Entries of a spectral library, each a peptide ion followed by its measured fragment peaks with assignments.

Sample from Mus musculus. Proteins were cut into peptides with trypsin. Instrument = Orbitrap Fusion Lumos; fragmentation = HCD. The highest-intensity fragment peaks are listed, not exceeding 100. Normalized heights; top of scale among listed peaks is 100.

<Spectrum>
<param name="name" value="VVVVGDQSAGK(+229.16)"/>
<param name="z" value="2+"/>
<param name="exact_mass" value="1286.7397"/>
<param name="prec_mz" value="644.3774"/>
<mz_values>133.061 145.061 145.097 157.097 171.149 173.056 173.128 175.119 178.200 178.206 198.087 199.072 199.144 201.123 211.144 216.098 225.098 225.196 230.170 235.118 244.093 247.130 253.191 256.165 258.099 272.124 275.125 289.151 296.088 298.213 301.114 313.243 314.135 327.239 330.270 340.125 351.211 355.161 355.234 369.286 370.135 371.193 376.276 383.155 388.146 388.219 397.281 399.210 400.183 424.147 427.157 433.297 441.173 452.178 454.231 455.152 487.214 499.252 504.334 528.252 540.241 564.216 568.235 573.280 573.356 581.378 590.364 591.366 592.212 599.290 668.382 677.299 678.429 701.414 702.398 705.293 712.373 719.424 816.440 817.426 828.440 834.451 873.462 874.446 890.470 891.472 928.448 929.451 966.475 972.529 973.515 990.540 1000.523 1008.491 1009.475 1025.500 1026.502 1089.608 1162.561 1163.561</mz_values>
<intensity_values>1 1 5 3 56 2 26 6 7 3 1 1 96 6 1 1 2 1 18 1 4 2 9 5 2 6 2 3 2 39 5 1 1 2 1 2 3 1 3 2 2 5 18 1 1 2 2 3 3 1 2 62 1 1 1 3 1 2 46 1 3 3 3 1 4 1 1 66 2 4 1 3 11 5 24 1 4 32 2 2 2 22 7 3 1 100 3 3 1 2 1 39 1 3 2 20 22 14 1 3</intensity_values>
<annotation>"" "int. GD-CO" "" "int. VG" "a2" "int. GD" "" "" "" "" "int. QS-H2O" "" "b2" "" "" "int. QS" "" "" "cleaved tag" "" "int. DQ" "" "" "int. VVG" "" "int. VGD" "" "" "" "b3" "int. GDQ" "" "" "" "" "" "y5-H2O++" "" "int. VVVG" "a4" "" "int. VVGD" "y1" "" "int. GDQS" "" "b4" "" "int. VGDQ" "" "" "y2" "" "" "" "" "" "" "y3" "" "" "" "" "" "y4-H2O" "" "" "y4" "" "" "" "" "" "y5-H2O" "y5-NH3" "" "" "y5" "y6-H2O" "y6-NH3" "" "y6" "y7-H2O" "y7-NH3" "" "y7" "" "" "" "y8-H2O" "y8-NH3" "y8" "" "" "" "" "" "y9" "" ""</annotation>
</Spectrum>
Match confidence: high, 99%

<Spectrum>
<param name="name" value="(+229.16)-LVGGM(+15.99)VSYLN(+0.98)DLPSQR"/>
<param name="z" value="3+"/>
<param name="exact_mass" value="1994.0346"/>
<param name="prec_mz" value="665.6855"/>
<mz_values>136.075 169.097 175.119 178.201 187.107 205.097 216.098 223.107 230.170 231.061 241.081 249.160 251.102 266.125 278.686 286.151 295.140 300.155 303.178 313.150 315.259 316.132 329.145 330.177 343.254 344.145 352.204 355.742 373.183 376.276 390.210 390.252 399.257 404.250 413.255 414.327 427.229 436.249 442.322 445.254 447.313 452.225 453.208 456.338 470.236 471.784 484.215 487.262 492.789 499.344 501.303 503.784 528.370 555.364 556.365 556.819 571.365 578.334 582.335 583.320 600.346 611.408 639.403 657.350 684.450 698.349 702.397 703.401 710.477 715.373 738.472 774.474 784.393 797.508 802.469 807.492 812.391 813.375 819.517 825.503 830.400 847.513 861.506 871.490 889.501 918.527 925.474 926.459 943.484 960.571 970.555 984.570 988.567 1024.570 1034.555 1052.564 1088.536 1106.547 1175.567 1193.579</mz_values>
<intensity_values>51 3 12 13 2 2 3 8 11 2 2 6 3 3 5 4 2 2 2 4 6 2 3 3 17 7 20 14 3 7 4 3 2 23 10 3 3 10 13 9 2 2 3 2 22 2 2 38 2 14 5 3 3 2 100 4 20 2 4 6 96 16 25 2 16 3 2 93 4 42 9 5 2 4 18 19 5 10 3 15 84 30 2 31 26 3 6 2 45 6 5 3 4 5 5 9 2 18 3 11</intensity_values>
<annotation>"immonium Y" "int. VS-H2O" "y1" "" "int. VS" "" "int. SQ" "int. SY-CO" "cleaved tag" "int. N(+0.98)D" "" "" "int. SY" "" "" "y2-NH3" "int. PSQ-H2O" "" "y2" "int. PSQ" "a1" "" "" "" "b1" "int. LN(+0.98)D" "" "" "y3-NH3" "" "y3" "" "" "" "" "a2" "" "" "b2" "" "" "" "" "" "y4-NH3" "" "" "y4" "" "b3" "" "" "a4" "" "b4" "" "" "" "y5-H2O" "y5-NH3" "y5" "" "b5-CH4SO" "" "" "y6-NH3" "" "b5" "" "y6" "b6-CH4SO" "a6" "" "" "b6" "" "y7-H2O" "y7-NH3" "" "b7-CH4SO" "y7" "" "a7" "b7-H2O" "b7" "" "y8-H2O" "y8-NH3" "y8" "" "" "" "b8-CH4SO" "a8" "b8-H2O" "b8" "y9-H2O" "y9" "y10-H2O" "y10"</annotation>
</Spectrum>
Match confidence: high, 99%

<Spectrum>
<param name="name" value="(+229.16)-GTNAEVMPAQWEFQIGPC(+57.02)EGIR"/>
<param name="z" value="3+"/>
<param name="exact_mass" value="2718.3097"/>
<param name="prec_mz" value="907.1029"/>
<mz_values>120.081 133.043 142.122 152.107 158.092 159.076 159.091 165.102 175.119 178.201 181.097 187.144 197.128 215.139 235.107 254.150 258.090 259.107 276.134 297.156 315.112 344.156 345.224 366.179 376.276 387.133 423.133 444.155 474.267 479.261 574.802 575.304 612.276 614.260 634.297 684.815 690.379 714.324 731.350 771.345 788.371 791.428 794.383 823.394 884.429 901.455 924.441 951.455 977.467 985.984 994.467 1012.489 1029.515 1037.525 1050.506 1052.498 1086.021 1108.505 1109.514 1134.532 1142.540 1143.044 1148.593 1149.598 1165.586 1176.581 1193.566 1213.074 1221.576 1222.079 1238.577 1239.581 1250.587 1263.596 1266.574 1267.578 1272.104 1272.603 1305.626 1352.657 1367.621 1368.624 1414.646 1480.707 1481.709 1491.703 1514.691 1542.704 1602.745 1619.762 1620.764 1628.778 1690.803 1691.802 1728.841 1756.834 1771.828 1787.852 1788.854 1898.881</mz_values>
<intensity_values>15 4 14 4 3 4 7 4 11 18 3 23 6 11 3 3 3 3 8 5 5 3 16 3 3 3 4 6 7 3 5 6 3 3 9 3 4 5 25 13 100 3 4 14 3 37 11 4 3 7 4 9 17 7 7 3 6 4 4 4 4 14 6 11 4 25 5 4 9 56 4 6 3 4 6 7 3 43 8 3 6 6 3 5 6 10 4 4 8 13 15 3 4 5 3 4 3 13 25 4</intensity_values>
<annotation>"immonium F" "immonium C(cam)" "" "" "y1-NH3" "" "immonium W" "" "y1" "" "" "" "" "" "" "" "int. PC(+57.02)" "" "int. FQ" "int. PAQ" "int. GPC(+57.02)" "" "y3" "y6++" "" "int. PC(+57.02)E" "" "int. GPC(+57.02)E" "y4" "" "" "" "int. PAQWE" "" "y5" "" "" "y6-NH3" "y6" "y7-NH3" "y7" "" "" "" "y8-NH3" "y8" "" "" "" "" "" "b8-NH3" "b8" "" "" "" "" "" "y19++" "" "" "" "" "" "" "y10" "" "" "" "" "" "" "" "" "" "" "" "" "y11" "" "" "" "" "" "" "y12" "" "" "y13-NH3" "y13" "y13 13C" "" "b13" "b13 13C" "" "" "" "y15" "y15 13C" ""</annotation>
</Spectrum>
Match confidence: fairly high, 90%